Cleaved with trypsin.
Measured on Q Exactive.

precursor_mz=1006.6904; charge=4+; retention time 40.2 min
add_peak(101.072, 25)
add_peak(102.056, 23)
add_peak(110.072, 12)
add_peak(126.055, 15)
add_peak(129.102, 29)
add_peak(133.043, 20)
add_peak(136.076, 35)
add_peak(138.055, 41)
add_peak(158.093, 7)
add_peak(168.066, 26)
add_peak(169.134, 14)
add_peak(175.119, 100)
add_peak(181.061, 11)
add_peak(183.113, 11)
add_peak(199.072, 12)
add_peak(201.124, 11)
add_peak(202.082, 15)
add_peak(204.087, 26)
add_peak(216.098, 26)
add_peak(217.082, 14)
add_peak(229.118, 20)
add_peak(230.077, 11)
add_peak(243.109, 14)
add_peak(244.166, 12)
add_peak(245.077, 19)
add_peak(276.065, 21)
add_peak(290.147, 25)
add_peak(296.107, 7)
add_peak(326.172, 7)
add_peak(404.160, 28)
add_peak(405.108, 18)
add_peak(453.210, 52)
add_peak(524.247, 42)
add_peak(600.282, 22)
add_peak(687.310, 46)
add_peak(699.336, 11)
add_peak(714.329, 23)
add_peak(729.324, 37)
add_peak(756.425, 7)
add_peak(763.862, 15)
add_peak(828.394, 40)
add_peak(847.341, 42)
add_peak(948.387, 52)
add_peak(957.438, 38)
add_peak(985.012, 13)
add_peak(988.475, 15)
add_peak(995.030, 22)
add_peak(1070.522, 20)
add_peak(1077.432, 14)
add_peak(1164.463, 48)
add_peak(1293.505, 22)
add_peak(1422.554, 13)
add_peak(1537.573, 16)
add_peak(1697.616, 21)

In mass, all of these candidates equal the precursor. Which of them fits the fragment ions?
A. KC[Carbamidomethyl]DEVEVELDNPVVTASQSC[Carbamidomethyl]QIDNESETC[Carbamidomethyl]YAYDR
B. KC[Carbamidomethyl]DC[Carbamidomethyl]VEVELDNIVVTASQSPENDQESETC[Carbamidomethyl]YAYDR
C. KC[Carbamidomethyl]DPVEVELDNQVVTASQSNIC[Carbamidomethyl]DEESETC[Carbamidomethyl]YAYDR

The answer is C. Ion matches (b and y): 11 for A, 11 for B and 21 for C.

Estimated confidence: almost certain
Fragment ions:
101.072 → imm(Q)
102.056 → imm(E)
133.043 → imm(C(cam))
136.076 → imm(Y)
158.093 → y1-NH3
175.119 → y1
183.113 → VT-H2O internal
199.072 → ES-H2O internal
201.124 → VT internal
202.082 → SN internal
216.098 → SQ internal
217.082 → ES internal
229.118 → VE internal
230.077 → DN internal
243.109 → NQ internal
245.077 → DE internal
276.065 → C[Carbamidomethyl]D internal
290.147 → y2
326.172 → PVE internal
404.160 → b3
405.108 → C[Carbamidomethyl]DE internal
453.210 → y3
524.247 → y4
600.282 → b5
687.310 → y5
714.329 → b12++
729.324 → b6
763.862 → b13++
828.394 → b7
847.341 → y6
948.387 → y7
957.438 → b8
1070.522 → b9
1077.432 → y8
1164.463 → y9
1293.505 → y10
1422.554 → y11
1537.573 → y12
1697.616 → y13